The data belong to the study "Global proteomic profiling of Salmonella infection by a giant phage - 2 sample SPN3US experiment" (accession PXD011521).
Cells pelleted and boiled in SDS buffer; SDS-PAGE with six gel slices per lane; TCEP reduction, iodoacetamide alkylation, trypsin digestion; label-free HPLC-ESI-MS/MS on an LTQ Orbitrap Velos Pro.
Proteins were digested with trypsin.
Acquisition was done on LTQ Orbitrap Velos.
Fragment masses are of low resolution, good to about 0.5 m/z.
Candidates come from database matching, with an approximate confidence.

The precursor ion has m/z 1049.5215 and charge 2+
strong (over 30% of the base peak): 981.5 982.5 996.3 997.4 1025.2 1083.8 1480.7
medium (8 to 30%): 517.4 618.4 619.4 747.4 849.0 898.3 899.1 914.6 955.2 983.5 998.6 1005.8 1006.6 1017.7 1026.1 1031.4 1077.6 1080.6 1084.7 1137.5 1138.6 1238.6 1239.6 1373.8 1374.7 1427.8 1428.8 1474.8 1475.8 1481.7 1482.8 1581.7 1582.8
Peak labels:
- b_6, 517.4
- b_7, 618.4
- b_10, 914.6
- y_12, 1480.7
- y_12 isotope, 1481.7
- y_13, 1581.7
- y_13 isotope, 1582.8
Likeliest peptide: AFAAGVTPAQC(cam)FEM(diox)LALIR
Chance of being right: 0.35
Neutral mass: 2097.028 Da